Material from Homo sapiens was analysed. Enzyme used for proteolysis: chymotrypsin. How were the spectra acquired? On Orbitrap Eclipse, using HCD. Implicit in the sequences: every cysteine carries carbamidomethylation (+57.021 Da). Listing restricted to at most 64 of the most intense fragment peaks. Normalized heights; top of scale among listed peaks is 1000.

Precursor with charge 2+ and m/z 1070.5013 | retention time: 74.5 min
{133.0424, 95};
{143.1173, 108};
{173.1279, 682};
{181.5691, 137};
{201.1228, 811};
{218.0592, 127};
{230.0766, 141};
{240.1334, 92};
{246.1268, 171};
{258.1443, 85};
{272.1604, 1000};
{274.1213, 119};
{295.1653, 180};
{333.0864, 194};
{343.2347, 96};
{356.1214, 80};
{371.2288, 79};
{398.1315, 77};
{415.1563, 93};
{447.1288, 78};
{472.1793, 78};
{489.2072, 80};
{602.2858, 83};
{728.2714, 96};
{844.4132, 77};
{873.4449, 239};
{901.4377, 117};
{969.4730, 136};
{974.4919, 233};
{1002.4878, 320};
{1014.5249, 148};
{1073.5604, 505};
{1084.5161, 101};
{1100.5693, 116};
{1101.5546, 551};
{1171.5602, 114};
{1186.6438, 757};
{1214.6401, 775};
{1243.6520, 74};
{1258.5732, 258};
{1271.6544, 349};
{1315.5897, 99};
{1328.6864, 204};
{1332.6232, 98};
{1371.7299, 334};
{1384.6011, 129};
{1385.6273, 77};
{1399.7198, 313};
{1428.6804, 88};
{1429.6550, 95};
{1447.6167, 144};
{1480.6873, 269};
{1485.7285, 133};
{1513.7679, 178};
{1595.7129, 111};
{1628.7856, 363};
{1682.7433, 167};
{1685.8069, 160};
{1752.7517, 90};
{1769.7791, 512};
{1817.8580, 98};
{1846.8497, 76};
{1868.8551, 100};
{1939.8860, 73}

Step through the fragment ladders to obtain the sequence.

From precursor m/z 1070.5013 and charge 2+, the neutral mass comes to 2138.988 Da.

The y series goes from the C-terminus, and its starting value is water plus a proton (19.018):
y2 295.1653: +276.1475 = possibly L/I + Y (order not shown)
y? 1480.6873: +1185.5220 = a stretch that the mass alone does not identify
y? 1595.7129: +115.0256 = D
y? 1682.7433: +87.0304 = S
y? 1769.7791: +87.0358 = S
y? 1868.8551: +99.0760 = V
y? 1939.8860: +71.0309 = A
From the last y ion to the whole peptide (MH+): 200.11 = possibly L/I + S, or T + V (order not shown)

The b ions, taken from the N-terminus, build up from a proton (1.007):
b2 201.1228: +200.1155 = possibly L/I + S, or T + V (order not shown)
b3 272.1604: +71.0376 = A
b4 371.2288: +99.0684 = V
b? 873.4449: +502.2161 = a stretch that the mass alone does not identify
b? 1002.4878: +129.0429 = E
b? 1101.5546: +99.0668 = V
b? 1214.6401: +113.0855 = L/I
b? 1271.6544: +57.0143 = G
b? 1328.6864: +57.0320 = G
b? 1399.7198: +71.0334 = A
b? 1513.7679: +114.0481 = N
b? 1628.7856: +115.0177 = D
b? 1685.8069: +57.0213 = G
What is left from the last b ion to MH+ less water: 436.18 = a stretch that the mass alone does not identify

The complement of y 1480.6873 lies 213.13 from b 873.4449: possibly G + R, or N + V (order not shown)
The complement of y 295.1653 lies 160.03 from b 1685.8069: C(+57.02)

These steps get as far as {200.1155}AVSSD{213.13}EVLGGANDGC{276.1475}, leaving the gaps open. L = Leu or Ile.

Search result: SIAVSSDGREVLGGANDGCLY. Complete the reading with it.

The gap of 200.1155 is SI, calculated 200.116.
The gap of 213.13 is GR, calculated 213.123.
The gap of 276.1475 is LY, calculated 276.147.
Whole peptide: calculated 2138.990 Da, measured 2138.988.

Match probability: 0.99
Identified fragments:
133.0424 → Imm-C(cam)
173.1279 → a2
201.1228 → b2
218.0592 → internal GC
230.0766 → internal ND
240.1334 → internal AVS-H2O
246.1268 → internal CL-CO
258.1443 → internal AVS
272.1604 → b3
274.1213 → internal CL
295.1653 → y2
333.0864 → internal DGC
343.2347 → a4
371.2288 → b4
447.1288 → internal NDGC
873.4449 → b9
974.4919 → a10
1002.4878 → b10
1073.5604 → a11
1101.5546 → b11
1186.6438 → a12
1214.6401 → b12
1271.6544 → b13
1328.6864 → b14
1371.7299 → a15
1399.7198 → b15
1480.6873 → y14
1513.7679 → b16
1595.7129 → y15
1628.7856 → b17
1682.7433 → y16
1685.8069 → b18
1752.7517 → y17-NH3
1769.7791 → y17
1868.8551 → y18
1939.8860 → y19